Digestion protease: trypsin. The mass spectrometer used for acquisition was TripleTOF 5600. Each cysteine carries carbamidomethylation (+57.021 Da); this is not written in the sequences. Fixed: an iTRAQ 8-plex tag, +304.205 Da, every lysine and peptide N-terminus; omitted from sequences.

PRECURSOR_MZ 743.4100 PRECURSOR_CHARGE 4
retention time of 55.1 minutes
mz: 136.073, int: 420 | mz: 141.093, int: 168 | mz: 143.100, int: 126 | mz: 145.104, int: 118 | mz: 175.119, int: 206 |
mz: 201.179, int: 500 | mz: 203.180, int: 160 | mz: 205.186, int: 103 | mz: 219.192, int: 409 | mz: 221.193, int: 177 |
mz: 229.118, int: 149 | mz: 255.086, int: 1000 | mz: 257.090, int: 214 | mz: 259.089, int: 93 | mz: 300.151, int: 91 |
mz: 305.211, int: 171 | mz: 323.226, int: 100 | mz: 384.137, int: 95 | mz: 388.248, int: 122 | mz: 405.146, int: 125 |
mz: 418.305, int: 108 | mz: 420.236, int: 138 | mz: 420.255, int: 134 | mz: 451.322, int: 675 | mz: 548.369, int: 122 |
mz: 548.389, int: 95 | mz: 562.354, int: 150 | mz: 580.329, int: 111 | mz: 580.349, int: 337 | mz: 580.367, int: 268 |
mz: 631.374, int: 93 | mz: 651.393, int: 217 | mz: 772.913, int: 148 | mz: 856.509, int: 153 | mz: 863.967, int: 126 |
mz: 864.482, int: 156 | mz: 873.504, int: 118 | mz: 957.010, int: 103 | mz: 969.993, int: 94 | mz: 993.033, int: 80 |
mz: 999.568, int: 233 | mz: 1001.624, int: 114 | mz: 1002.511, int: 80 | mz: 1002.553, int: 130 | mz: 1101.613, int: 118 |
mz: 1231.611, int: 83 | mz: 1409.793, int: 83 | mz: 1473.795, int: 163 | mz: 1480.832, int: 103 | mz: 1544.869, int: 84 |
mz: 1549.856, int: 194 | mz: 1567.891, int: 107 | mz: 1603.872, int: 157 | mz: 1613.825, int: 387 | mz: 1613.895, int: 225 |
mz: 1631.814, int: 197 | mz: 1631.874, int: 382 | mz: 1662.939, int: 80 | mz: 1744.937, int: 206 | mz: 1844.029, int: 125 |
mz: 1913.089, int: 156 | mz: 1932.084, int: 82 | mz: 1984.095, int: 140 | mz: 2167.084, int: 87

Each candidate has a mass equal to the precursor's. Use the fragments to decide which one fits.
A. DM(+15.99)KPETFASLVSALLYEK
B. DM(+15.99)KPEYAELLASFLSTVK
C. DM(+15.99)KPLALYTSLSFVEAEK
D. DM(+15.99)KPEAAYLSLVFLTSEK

A, i.e. DM(+15.99)KPETFASLVSALLYEK.

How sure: 0.99
Matched peaks: 451.32 = y1 +K, 580.37 = y2 +E, 856.51 = y4 +LY, 873.50 = y13++, 420.24 = b1 +D, 999.57 = b3 +M(+15.99)K, 1473.80 = b7, 772.91 = b8++ +A, 1631.87 = b9 +S, 1744.94 = b10 +L, 1844.03 = b11 +V, 562.35 = y2-H2O, 1409.79 = y10-NH3, 1480.83 = y11-NH3, 864.48 = y13-H2O++, 1613.83 = b9-H2O, 863.97 = b10-H2O++, 957.01 = b12-H2O++, 1984.10 = b13-H2O, 993.03 = b13-NH3++, 1603.87 = a9, 136.07 = imm. Y, 305.21 = tag ion